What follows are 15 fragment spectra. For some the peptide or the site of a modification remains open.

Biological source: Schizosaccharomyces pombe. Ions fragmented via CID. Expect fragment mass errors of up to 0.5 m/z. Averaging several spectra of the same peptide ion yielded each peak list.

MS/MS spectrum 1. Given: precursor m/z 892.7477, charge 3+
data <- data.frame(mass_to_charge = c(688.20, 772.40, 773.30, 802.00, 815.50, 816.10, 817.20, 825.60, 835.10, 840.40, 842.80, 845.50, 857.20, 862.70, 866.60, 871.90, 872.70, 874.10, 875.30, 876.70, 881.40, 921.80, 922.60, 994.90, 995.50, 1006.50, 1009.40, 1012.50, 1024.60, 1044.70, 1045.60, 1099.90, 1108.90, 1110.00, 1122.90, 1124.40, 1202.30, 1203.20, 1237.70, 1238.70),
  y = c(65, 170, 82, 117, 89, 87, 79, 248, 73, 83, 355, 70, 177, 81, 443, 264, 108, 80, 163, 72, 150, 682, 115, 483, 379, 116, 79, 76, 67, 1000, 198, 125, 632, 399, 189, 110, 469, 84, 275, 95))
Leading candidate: TTAWEVM(ox)PDLYFYRDPEEIER - 90%
Peak assignments: [(1044.70, "y(16)++"), (921.80, "y(14)++"), (1108.90, "y(17)++"), (994.90, "y(15)++"), (1202.30, "y(18)++"), (1237.70, "y(19)++"), (825.60, "y(19)+++"), (772.40, "y(6)+"), (802.00, "y(18)+++"), (815.50, "y(12)++"), (773.30, "y(6)+ 13C"), (688.20, "b(6)+")]

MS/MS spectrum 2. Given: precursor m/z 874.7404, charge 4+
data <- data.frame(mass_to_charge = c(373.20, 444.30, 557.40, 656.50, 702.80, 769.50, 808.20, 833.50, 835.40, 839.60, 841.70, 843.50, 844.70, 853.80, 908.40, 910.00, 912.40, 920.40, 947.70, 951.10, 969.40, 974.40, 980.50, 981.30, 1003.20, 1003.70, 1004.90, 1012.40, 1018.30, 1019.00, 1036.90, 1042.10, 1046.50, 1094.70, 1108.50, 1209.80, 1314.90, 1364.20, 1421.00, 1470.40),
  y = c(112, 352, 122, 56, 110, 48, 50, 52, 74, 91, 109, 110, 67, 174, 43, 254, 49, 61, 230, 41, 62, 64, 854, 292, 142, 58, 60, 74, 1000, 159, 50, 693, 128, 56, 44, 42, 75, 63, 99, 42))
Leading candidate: TLSYC(cam)LPAIVHINAQPLLSPGDGPIVLVLAPTR - 90%
Peak assignments: [(444.30, "y(4)+"), (1003.20, "b(18)++"), (1046.50, "b(19)++"), (557.40, "y(5)+"), (373.20, "y(3)+"), (702.80, "y(14)++"), (841.70, "b(15)++"), (1421.00, "b(27)++"), (1314.90, "b(25)++"), (835.40, "b(7)+"), (1364.20, "b(26)++"), (920.40, "y(27)+++"), (656.50, "y(6)+"), (1094.70, "y(31)+++"), (769.50, "y(7)+"), (1470.40, "b(28)++"), (1209.80, "b(23)++")]

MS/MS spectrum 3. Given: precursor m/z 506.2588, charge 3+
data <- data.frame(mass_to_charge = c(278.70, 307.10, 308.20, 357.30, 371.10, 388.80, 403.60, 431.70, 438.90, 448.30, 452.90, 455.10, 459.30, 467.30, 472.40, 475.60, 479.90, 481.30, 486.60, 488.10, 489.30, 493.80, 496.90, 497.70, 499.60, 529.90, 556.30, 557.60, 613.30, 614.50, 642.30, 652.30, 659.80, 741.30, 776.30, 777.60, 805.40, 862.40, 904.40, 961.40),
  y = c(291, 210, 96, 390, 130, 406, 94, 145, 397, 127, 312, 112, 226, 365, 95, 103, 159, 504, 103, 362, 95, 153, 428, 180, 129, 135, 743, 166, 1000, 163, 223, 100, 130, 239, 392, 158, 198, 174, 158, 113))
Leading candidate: VPHM(ox)LFYGPPGTGK - 90%
Peak assignments: [(613.30, "y(7)+"), (556.30, "y(6)+"), (481.30, "b(8)++ or b(4)+"), (388.80, "y(8)++"), (776.30, "y(8)+"), (452.90, "b(7)++"), (278.70, "y(6)++"), (741.30, "b(6)+"), (459.30, "y(5)+"), (307.10, "y(7)++"), (904.40, "b(7)+"), (529.90, "b(9)++"), (371.10, "b(6)++"), (961.40, "b(8)+"), (472.40, "b(8)-H2O++")]

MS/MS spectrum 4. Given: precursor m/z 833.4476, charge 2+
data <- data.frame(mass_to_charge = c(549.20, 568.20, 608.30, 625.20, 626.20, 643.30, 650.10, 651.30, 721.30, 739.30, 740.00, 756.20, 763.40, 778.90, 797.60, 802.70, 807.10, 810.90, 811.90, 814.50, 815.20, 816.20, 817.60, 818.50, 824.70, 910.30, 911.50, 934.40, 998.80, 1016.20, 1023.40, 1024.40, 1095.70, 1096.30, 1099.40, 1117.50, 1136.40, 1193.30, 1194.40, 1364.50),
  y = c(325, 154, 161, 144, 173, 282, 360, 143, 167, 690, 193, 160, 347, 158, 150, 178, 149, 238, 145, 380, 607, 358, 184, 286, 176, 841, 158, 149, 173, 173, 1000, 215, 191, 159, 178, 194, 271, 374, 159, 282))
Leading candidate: STLGGNILFLTGMVDK - 99%
Peak assignments: [(1023.40, "y(9)+"), (910.30, "y(8)+"), (739.30, "y(14)++ or b(8)-NH3+"), (650.10, "y(6)+"), (763.40, "y(7)+"), (549.20, "y(5)+"), (643.30, "b(7)+"), (1364.50, "y(13)+"), (1136.40, "y(10)+"), (1024.40, "y(9)+ 13C"), (1117.50, "b(11)+"), (1099.40, "b(11)-H2O+"), (626.20, "b(7)-NH3+"), (756.20, "b(8)+"), (625.20, "b(7)-H2O+")]

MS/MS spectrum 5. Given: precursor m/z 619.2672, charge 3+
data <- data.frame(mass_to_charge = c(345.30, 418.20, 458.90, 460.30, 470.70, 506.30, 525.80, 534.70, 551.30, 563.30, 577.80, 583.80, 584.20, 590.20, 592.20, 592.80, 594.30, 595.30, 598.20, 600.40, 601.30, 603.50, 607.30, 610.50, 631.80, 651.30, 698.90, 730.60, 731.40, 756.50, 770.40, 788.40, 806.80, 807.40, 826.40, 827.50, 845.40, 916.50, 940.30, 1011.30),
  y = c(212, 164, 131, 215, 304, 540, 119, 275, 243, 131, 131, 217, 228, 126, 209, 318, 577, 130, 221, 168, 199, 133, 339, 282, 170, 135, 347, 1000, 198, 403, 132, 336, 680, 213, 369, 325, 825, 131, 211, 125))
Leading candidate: SVM(ox)M(ox)LGC(cam)EAGGDGVDTPK - 90%
Peak assignments: [(845.40, "y(9)+"), (806.80, "b(16)++"), (594.30, "b(5)+"), (506.30, "b(9)++"), (756.50, "b(15)++"), (698.90, "b(14)++"), (788.40, "y(8)+"), (534.70, "b(10)++"), (460.30, "y(4)+"), (345.30, "y(3)+"), (940.30, "b(8)+"), (731.40, "y(7)+"), (631.80, "y(13)++"), (651.30, "b(6)+"), (603.50, "y(12)++"), (770.40, "y(8)-H2O+"), (916.50, "y(10)+"), (458.90, "y(10)++"), (563.30, "b(11)++"), (595.30, "b(5)+ 13C"), (1011.30, "b(9)+"), (525.80, "b(10)-H2O++")]

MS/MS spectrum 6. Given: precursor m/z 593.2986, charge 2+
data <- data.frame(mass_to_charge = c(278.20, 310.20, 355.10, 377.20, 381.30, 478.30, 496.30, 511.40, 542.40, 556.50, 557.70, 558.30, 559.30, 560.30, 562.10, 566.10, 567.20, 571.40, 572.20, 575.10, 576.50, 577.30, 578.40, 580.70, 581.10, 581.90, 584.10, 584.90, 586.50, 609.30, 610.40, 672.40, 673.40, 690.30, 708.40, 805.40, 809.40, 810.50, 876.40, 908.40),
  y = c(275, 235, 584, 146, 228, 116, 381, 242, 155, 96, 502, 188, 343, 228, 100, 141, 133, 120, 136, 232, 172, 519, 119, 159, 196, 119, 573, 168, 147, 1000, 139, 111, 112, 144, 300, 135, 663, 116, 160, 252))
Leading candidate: YNVTVIDAPGH - 99%
Peak assignments: [(609.30, "y(6)+"), (809.40, "y(8)+"), (355.10, "y(7)++"), (584.10, "precursor-H2O++"), (577.30, "b(5)+"), (496.30, "y(5)+"), (559.30, "b(5)-H2O+"), (708.40, "y(7)+"), (278.20, "b(2)+"), (908.40, "y(9)+"), (310.20, "y(3)+"), (381.30, "y(4)+"), (876.40, "b(8)+"), (377.20, "b(3)+"), (690.30, "b(6)+"), (610.40, "y(6)+ 13C"), (805.40, "b(7)+"), (578.40, "b(5)+ 13C"), (810.50, "y(8)+ 13C"), (478.30, "b(4)+"), (673.40, "b(6)-NH3+"), (672.40, "b(6)-H2O+")]

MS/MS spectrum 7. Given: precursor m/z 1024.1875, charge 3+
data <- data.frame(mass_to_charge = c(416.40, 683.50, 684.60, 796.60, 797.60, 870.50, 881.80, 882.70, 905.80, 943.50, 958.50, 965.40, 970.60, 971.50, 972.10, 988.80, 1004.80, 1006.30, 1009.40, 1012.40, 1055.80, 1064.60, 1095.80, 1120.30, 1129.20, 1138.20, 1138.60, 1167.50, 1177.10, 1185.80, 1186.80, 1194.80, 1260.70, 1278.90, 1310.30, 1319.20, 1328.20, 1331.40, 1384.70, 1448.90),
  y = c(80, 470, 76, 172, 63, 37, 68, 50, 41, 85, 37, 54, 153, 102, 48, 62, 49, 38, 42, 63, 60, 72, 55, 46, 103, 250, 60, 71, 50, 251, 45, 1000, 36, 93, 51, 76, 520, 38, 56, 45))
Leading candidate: VVPSFDHEEIGSVSAQGAESTFLPAVLQR - 90%
Peak assignments: [(1194.80, "b(23)++"), (1328.20, "b(26)++"), (683.50, "y(6)+"), (1185.80, "b(23)-H2O++"), (1138.20, "b(22)++"), (796.60, "y(7)+"), (970.60, "b(19)++"), (1129.20, "b(22)-H2O++"), (1278.90, "b(25)++"), (943.50, "y(8)+"), (416.40, "y(3)+"), (684.60, "y(6)+ 13C"), (1319.20, "b(26)-H2O++"), (1064.60, "b(21)++"), (797.60, "y(7)+ 13C"), (1384.70, "b(27)++"), (1448.90, "b(28)++"), (870.50, "b(17)++"), (958.50, "y(27)+++"), (1260.70, "y(11)+")]

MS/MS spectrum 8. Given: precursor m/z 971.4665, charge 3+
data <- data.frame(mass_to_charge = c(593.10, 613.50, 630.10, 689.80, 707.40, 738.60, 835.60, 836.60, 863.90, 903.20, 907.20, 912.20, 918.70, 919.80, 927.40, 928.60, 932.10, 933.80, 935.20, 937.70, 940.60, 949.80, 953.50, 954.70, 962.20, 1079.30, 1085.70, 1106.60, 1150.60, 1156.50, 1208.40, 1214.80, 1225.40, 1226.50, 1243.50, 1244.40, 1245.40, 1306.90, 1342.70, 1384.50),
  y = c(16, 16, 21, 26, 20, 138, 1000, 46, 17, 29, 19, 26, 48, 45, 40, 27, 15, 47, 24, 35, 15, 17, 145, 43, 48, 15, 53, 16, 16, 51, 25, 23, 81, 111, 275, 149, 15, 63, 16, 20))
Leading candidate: TQAPSSGDSANGGLPPPPPPPPPSNDFWK - 60%
Peak assignments: [(835.60, "y(15)++"), (1243.50, "b(14)+"), (1244.40, "b(14)+ 13C"), (738.60, "y(13)++"), (1226.50, "b(14)-NH3+"), (1225.40, "b(14)-H2O+"), (1306.90, "y(26)++"), (962.20, "b(21)++"), (689.80, "y(12)++"), (1214.80, "y(24)++")]

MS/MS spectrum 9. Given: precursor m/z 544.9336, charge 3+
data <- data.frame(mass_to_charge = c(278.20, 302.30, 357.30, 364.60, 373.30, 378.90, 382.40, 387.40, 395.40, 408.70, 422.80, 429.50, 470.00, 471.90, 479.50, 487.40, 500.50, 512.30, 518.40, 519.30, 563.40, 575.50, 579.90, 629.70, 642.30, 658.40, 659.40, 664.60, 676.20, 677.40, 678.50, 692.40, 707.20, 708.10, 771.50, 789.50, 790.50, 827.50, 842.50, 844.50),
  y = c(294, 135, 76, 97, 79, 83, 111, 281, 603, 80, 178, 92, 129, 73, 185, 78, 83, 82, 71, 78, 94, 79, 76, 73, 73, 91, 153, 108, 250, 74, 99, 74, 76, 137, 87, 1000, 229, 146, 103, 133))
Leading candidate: YNLGNGGPAPESVTEK - 90%
Peak assignments: [(789.50, "y(7)+"), (395.40, "y(7)++"), (278.20, "b(2)+"), (387.40, "b(8)++"), (790.50, "y(7)+ 13C"), (479.50, "y(9)++"), (422.80, "b(9)++"), (659.40, "b(7)-NH3+"), (844.50, "b(9)+"), (842.50, "y(8)-H2O+"), (678.50, "y(14)++"), (563.40, "y(5)+"), (658.40, "b(7)-H2O+"), (771.50, "y(7)-H2O+"), (373.30, "b(3)-H2O+"), (692.40, "y(6)+")]

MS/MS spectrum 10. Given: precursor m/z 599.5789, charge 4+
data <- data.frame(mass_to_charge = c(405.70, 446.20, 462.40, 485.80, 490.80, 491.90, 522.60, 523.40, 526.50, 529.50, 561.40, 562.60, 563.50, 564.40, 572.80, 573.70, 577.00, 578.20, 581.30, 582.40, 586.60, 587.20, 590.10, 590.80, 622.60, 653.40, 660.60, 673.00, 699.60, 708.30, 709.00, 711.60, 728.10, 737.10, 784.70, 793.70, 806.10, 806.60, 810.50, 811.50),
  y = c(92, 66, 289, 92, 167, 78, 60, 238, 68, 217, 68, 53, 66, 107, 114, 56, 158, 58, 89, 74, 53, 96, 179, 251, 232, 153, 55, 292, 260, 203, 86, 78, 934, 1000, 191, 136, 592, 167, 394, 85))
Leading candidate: TDGKPVLVIGATNRPDSLDSALR - 90%
Peak assignments: [(737.10, "y(14)++"), (728.10, "y(14)-H2O++"), (810.50, "b(8)+"), (673.00, "y(12)++"), (462.40, "b(9)++"), (622.60, "y(11)++"), (529.50, "y(15)+++"), (708.30, "y(13)++ or y(20)+++"), (490.80, "b(10)++"), (577.00, "b(12)++"), (793.70, "y(15)++"), (405.70, "b(8)++"), (581.30, "b(6)-NH3+"), (811.50, "b(8)+ 13C"), (711.60, "b(7)+"), (561.40, "y(5)+"), (526.50, "b(11)++"), (446.20, "y(4)+")]

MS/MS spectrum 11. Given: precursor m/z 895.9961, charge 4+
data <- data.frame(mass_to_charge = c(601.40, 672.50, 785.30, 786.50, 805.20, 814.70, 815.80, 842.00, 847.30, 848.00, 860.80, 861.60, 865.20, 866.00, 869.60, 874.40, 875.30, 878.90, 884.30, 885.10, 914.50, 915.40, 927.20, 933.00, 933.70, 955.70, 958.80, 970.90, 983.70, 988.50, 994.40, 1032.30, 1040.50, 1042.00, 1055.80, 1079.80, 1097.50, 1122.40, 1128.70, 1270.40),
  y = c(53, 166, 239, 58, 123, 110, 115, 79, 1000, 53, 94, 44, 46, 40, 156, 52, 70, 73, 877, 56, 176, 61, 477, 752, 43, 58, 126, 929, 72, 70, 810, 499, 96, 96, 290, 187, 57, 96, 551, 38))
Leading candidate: VVFAALALEQPHILLLDEPTNHLDITSIDALAK - 99%
Peak assignments: [(847.30, "y(23)+++"), (970.90, "y(26)+++"), (884.30, "b(24)+++"), (994.40, "y(27)+++"), (933.00, "y(25)+++"), (1128.70, "y(31)+++"), (1032.30, "y(28)+++"), (927.20, "y(17)++"), (1055.80, "y(29)+++"), (785.30, "b(8)+"), (914.50, "b(9)+"), (672.50, "b(7)+"), (869.60, "y(16)++"), (805.20, "y(15)++"), (1040.50, "y(19)++"), (983.70, "y(18)++"), (915.40, "b(9)+ 13C"), (601.40, "b(6)+"), (865.20, "b(16)++"), (1270.40, "y(23)++")]

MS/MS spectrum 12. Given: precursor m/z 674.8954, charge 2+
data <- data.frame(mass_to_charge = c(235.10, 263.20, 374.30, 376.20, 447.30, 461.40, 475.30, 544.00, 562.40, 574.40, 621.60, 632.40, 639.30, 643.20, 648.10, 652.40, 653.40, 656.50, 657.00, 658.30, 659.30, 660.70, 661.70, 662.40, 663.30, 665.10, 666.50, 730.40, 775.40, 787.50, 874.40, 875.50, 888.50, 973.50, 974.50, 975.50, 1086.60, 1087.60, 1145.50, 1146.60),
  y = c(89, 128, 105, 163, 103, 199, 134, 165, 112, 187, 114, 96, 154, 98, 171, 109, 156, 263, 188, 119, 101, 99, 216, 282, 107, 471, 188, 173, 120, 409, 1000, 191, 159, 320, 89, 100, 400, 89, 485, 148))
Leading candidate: YVLVSGGVISGIGK - 99%
Peak assignments: [(874.40, "y(10)+"), (1145.50, "b(12)+"), (787.50, "y(9)+"), (1086.60, "y(12)+"), (973.50, "y(11)+"), (461.40, "y(5)+"), (875.50, "y(10)+ 13C"), (574.40, "y(6)+"), (730.40, "y(8)+"), (544.00, "y(12)++"), (376.20, "b(3)+"), (888.50, "b(9)+"), (1146.60, "b(12)+ 13C"), (475.30, "b(4)+"), (263.20, "b(2)+"), (775.40, "b(8)+"), (658.30, "b(7)-H2O+"), (562.40, "b(5)+"), (374.30, "y(4)+"), (447.30, "a(4)+"), (975.50, "b(10)+"), (235.10, "a(2)+"), (1087.60, "y(12)+ 13C"), (974.50, "y(11)+ 13C")]

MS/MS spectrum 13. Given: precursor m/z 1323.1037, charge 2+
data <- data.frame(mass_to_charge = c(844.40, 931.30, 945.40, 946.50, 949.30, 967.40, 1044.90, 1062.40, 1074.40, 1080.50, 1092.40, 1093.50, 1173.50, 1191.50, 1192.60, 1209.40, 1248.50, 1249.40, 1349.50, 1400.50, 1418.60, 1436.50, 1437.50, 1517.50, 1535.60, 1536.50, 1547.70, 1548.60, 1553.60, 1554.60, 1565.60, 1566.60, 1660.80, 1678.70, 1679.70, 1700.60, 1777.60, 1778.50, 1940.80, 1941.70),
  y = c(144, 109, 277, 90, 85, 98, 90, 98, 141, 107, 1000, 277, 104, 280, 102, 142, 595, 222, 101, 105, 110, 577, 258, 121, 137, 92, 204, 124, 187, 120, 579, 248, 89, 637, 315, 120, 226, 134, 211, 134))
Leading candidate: WSTSGADYVIESTGVFTTQETASAH - 90%
Peak assignments: [(1092.40, "y(10)+"), (1678.70, "y(16)+"), (1248.50, "y(12)+"), (1565.60, "y(15)+"), (1436.50, "y(14)+"), (1679.70, "y(16)+ 13C"), (1191.50, "y(11)+"), (1093.50, "y(10)+ 13C"), (945.40, "y(9)+"), (1437.50, "y(14)+ 13C"), (1566.60, "y(15)+ 13C"), (1249.40, "y(12)+ 13C"), (1940.80, "y(18)+"), (1547.70, "y(15)-H2O+"), (1553.60, "b(15)+"), (844.40, "y(8)+"), (1209.40, "b(11)+"), (1074.40, "y(10)-H2O+"), (1535.60, "b(15)-H2O+"), (1941.70, "y(18)+ 13C"), (1554.60, "b(15)+ 13C"), (1700.60, "b(16)+"), (1418.60, "y(14)-H2O+"), (1080.50, "b(10)+"), (1173.50, "y(11)-H2O+"), (1192.60, "y(11)+ 13C"), (1349.50, "y(13)+"), (1062.40, "b(10)-H2O+"), (967.40, "b(9)+"), (1536.50, "b(15)-H2O+ 13C"), (946.50, "y(9)+ 13C"), (949.30, "b(9)-H2O+")]

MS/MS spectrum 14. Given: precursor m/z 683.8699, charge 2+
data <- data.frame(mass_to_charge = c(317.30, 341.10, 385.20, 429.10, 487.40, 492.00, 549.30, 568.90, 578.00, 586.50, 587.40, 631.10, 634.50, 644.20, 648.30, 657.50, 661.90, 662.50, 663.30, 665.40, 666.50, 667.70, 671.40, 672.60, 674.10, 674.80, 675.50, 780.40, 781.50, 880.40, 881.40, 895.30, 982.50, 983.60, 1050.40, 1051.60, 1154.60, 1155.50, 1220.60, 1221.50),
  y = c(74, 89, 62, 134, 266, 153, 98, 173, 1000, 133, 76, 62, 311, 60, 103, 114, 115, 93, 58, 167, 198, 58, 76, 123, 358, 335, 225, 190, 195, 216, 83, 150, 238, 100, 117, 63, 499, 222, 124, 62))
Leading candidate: VIGDSDGHVGLGIK - 99%
Peak assignments: [(578.00, "y(12)++"), (1154.60, "y(12)+"), (674.80, "precursor-H2O++"), (634.50, "y(13)++"), (487.40, "y(5)+"), (982.50, "y(10)+"), (1155.50, "y(12)+ 13C"), (880.40, "b(9)+"), (781.50, "b(8)+"), (780.40, "y(8)+"), (492.00, "y(10)++"), (895.30, "y(9)+"), (586.50, "y(6)+"), (1220.60, "b(13)+"), (1050.40, "b(11)+"), (983.60, "y(10)+ 13C"), (549.30, "y(11)++"), (881.40, "b(9)+ 13C"), (317.30, "y(3)+"), (1051.60, "b(11)+ 13C"), (1221.50, "b(13)+ 13C"), (385.20, "b(4)+"), (644.20, "b(7)+")]

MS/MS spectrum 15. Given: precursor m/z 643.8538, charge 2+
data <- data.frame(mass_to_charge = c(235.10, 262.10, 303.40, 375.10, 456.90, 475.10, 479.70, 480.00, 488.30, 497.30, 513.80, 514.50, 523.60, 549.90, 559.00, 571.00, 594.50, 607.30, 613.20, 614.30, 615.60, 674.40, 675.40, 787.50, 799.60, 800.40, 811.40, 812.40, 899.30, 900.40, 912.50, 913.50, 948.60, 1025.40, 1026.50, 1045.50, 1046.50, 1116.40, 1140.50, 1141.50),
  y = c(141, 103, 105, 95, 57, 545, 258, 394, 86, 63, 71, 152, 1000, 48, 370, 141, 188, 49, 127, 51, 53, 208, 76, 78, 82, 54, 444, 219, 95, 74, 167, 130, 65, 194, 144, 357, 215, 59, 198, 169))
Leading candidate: VAAPHHWLLDK - 99%
Peak assignments: [(523.60, "y(8)++"), (475.10, "y(7)++"), (811.40, "y(6)+"), (559.00, "y(9)++"), (1045.50, "y(8)+"), (812.40, "y(6)+ 13C"), (1046.50, "y(8)+ 13C"), (674.40, "y(5)+"), (1140.50, "b(10)+"), (1025.40, "b(9)+"), (594.50, "y(10)++"), (1141.50, "b(10)+ 13C"), (912.50, "b(8)+"), (1026.50, "b(9)+ 13C"), (571.00, "b(10)++"), (613.20, "b(6)+"), (262.10, "y(2)+"), (375.10, "y(3)+"), (488.30, "y(4)+"), (675.40, "y(5)+ 13C"), (948.60, "y(7)+"), (1116.40, "y(9)+"), (456.90, "b(8)++"), (614.30, "b(6)+ 13C"), (549.90, "y(9)-H2O++")]